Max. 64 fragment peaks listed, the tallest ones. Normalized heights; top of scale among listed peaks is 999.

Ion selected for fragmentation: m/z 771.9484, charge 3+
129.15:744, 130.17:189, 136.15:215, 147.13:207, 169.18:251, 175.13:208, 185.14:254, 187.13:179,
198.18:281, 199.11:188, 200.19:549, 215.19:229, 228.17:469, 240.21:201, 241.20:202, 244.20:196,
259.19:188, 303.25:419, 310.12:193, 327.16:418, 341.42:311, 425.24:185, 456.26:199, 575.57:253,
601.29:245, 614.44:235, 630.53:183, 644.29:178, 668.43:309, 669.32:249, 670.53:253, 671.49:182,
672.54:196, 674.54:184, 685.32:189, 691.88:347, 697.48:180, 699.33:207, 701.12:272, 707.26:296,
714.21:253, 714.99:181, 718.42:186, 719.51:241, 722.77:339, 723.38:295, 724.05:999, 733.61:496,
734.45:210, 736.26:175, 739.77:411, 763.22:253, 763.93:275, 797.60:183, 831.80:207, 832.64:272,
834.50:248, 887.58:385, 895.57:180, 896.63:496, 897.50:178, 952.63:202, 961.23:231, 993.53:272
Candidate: S[Phospho]QEES[Phospho]EEGEEDATSEVDKR
P(correct): 75%
Not ruled out: S[Phospho]QEESEEGEEDAT[Phospho]SEVDKR (confidence 15%); S[Phospho]QEESEEGEEDATS[Phospho]EVDKR (confidence 5%)
Too few site-determining ions to place the modification firmly.
Neutral mass: 2312.823 Da
Identified fragments (top candidate): y1 (175.13); y2 (303.25); y4^2 (259.19); y7 (834.50); y10^2 (575.57); y12^2 (668.43); y14^2 (797.60); b3 (425.24); y16-98^2 (896.63); b2-98 (198.18); b3-98 (327.16); b4-98 (456.26); b12-98^2 (691.88); b7-18 or y17-98^2 (961.23); prec-98^3 (739.77)

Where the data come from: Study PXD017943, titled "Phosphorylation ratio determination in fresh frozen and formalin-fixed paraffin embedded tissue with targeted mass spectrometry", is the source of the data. The sample was taken from Homo sapiens. The sample: material: fresh frozen brain tissue; clinical group: normal brain. Instrument: Orbitrap Fusion Lumos. Fragment m/z values are accurate only to about 0.5.